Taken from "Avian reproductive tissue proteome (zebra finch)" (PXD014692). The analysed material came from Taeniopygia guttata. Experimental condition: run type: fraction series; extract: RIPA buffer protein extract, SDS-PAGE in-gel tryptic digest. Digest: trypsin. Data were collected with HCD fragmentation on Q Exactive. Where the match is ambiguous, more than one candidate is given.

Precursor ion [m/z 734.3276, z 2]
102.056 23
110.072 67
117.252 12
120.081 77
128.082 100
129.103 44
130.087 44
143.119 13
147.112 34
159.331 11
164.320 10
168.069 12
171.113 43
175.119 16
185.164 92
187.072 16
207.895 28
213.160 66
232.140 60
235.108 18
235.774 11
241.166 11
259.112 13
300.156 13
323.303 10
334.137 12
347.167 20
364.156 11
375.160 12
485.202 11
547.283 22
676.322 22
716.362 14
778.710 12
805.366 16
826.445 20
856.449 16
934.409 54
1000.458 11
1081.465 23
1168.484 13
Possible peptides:
  IGESFEEETVDGR, 90%
PTMs: none
Molecular formula: C61H94N16O26
Monoisotopic mass: 1466.6525 Da
Precursor mass error: -8.1 ppm
Source protein: Cellular retinoic acid binding protein 1 (CRABP1, H0YYQ0)
Measured neutral mass: 1466.641 Da
Order not fixed by the main ion series: I1-G2, T9-V10
Fragment ions:
y1: 175.12
y2: 232.14
y3: 347.17
y5: 547.28
y6: 676.32
y7: 805.37
y8: 934.41
y9: 1081.47
b2: 171.11
b3: 300.16
a2: 143.12
E immonium: 102.06
F immonium: 120.08